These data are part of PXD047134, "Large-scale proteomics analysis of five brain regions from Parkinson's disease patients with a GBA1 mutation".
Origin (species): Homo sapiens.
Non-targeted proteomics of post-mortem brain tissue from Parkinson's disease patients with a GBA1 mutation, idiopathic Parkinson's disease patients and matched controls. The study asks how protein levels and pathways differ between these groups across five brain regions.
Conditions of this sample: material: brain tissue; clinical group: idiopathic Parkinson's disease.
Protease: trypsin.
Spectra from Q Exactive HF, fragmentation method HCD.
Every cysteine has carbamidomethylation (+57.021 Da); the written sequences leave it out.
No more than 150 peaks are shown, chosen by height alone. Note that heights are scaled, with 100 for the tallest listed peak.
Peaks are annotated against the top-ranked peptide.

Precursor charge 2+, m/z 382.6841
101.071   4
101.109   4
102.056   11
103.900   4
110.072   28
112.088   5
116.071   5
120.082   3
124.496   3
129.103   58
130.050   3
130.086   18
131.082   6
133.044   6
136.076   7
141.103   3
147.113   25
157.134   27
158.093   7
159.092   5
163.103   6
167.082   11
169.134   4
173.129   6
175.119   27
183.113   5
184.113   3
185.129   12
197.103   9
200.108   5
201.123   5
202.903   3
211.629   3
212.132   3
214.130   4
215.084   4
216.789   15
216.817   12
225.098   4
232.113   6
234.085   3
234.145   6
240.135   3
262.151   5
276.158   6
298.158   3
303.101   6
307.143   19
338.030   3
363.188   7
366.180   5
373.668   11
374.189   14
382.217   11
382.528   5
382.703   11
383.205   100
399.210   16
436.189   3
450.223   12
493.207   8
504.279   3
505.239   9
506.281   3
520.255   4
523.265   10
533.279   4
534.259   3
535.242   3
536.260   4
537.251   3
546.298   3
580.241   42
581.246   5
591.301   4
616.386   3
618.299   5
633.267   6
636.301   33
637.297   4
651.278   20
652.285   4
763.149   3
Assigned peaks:
y1 +K 147.113
y2 +C 307.143
y3 +E 436.189
y4 +G 493.207
y5 +S 580.241
y6 +A 651.278
b2 +LA 185.129
y1-H2O 129.103
y1-NH3 130.086
y6-H2O 633.267
a2 157.134
K immonium 101.109
E immonium 102.056
C(cam) immonium 133.044
y5 M+1 581.246
y6 M+1 652.285
Assignment: LASGECK
Estimated confidence: 0.99
Next best: none close
Chemical formula: C30H53N9O12S; Calculated mass: 763.3534 Da; Matched intensity: 33%; Backbone bonds with an ion: 6 of 6; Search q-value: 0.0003; Order taken from the database: none